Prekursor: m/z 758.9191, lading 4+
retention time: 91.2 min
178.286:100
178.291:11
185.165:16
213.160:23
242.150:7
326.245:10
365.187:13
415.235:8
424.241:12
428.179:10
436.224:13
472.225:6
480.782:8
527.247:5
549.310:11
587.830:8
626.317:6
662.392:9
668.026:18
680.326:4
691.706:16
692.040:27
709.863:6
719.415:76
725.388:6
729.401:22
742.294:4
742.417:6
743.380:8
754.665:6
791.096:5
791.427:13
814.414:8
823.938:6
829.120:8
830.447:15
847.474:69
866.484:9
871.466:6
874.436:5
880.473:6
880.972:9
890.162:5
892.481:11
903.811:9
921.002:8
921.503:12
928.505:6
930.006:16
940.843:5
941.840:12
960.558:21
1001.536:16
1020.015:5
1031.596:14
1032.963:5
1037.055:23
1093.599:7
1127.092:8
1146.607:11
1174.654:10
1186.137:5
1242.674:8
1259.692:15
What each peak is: 185.165 (a(2)) | 213.160 (b(2)) | 242.150 (internal IQ) | 326.245 (b(3)) | 365.187 (y(3)) | 415.235 (y(8)-H2O++) | 424.241 (y(8)++) | 436.224 (y(4)) | 472.225 (internal PGMSV) | 480.782 (y(9)++) | 549.310 (y(5)) | 587.830 (y(11)++) | 662.392 (y(6)) | 719.415 (y(7)) | 754.665 (p-NH3++++) | 830.447 (y(8)-NH3) | 847.474 (y(8)) | 871.466 (b(16)-H2O++) | 880.473 (b(16)++) | 880.972 (b(16)++ isotope) | 921.002 (b(17)-H2O++) | 921.503 (b(17)-H2O++ isotope) | 930.006 (b(17)++) | 940.843 (y(26)+++) | 960.558 (y(9)) | 1001.536 (b(18)++) | 1031.596 (y(10)) | 1037.055 (b(19)++) | 1093.599 (b(20)++) | 1146.607 (b(10)) | 1174.654 (y(11)) | 1186.137 (b(22)++) | 1242.674 (b(23)++) | 1259.692 (b(11))
Leading candidate: VLLLDNLSDYIKPGMSVE[Methyl]AIQGIIASMK
Match probability: 0.90
Mods: methylation on E18; Error: +4.5 ppm; Matched intensity: 58%; Bonds covered: 14 of 27; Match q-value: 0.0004; Source protein: Pole-localizer protein TmaR (tmaR, P0A8M8); Measured neutral mass: 3031.647 Da

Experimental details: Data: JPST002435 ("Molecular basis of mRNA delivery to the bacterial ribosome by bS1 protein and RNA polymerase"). The sample was prepared from Escherichia coli. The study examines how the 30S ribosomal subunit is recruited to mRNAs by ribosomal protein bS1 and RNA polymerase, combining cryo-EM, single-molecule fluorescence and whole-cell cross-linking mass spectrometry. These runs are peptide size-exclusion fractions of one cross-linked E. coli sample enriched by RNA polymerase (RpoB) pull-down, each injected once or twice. Recorded for this sample: fraction: peptide SEC fraction 6. The enzyme used for digestion was trypsin. The measurements used Orbitrap Fusion Lumos as the mass spectrometer and HCD for fragmentation.